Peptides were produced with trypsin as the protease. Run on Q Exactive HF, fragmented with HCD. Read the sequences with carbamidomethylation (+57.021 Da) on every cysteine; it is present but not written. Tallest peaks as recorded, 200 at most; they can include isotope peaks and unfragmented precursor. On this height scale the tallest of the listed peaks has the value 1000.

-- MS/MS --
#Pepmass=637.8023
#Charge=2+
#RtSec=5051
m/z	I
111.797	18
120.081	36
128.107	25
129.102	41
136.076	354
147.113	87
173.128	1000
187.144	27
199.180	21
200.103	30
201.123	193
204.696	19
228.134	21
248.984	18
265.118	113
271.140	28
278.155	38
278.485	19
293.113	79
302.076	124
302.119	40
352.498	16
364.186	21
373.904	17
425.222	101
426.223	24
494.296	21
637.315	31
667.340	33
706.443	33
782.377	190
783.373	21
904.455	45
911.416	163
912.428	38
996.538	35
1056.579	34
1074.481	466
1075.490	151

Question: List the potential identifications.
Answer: SIYEDELFMK, firm

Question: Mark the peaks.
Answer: 147.113: y1; 278.155: y2; 425.222: y3; 782.377: y6; 911.416: y7; 1074.481: y8; 201.123: b2; 364.186: b3; 129.102: y1-H2O; 173.128: a2; 265.118: internal YE-CO; 293.113: internal YE; 120.081: imm(F); 136.076: imm(Y); 426.223: y3 iso1; 783.373: y6 iso1; 1075.490: y8 iso1

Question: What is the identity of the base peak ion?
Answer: That peak, m/z 173.128, is a2: the first 2 residues (SI), charge 1+, minus CO.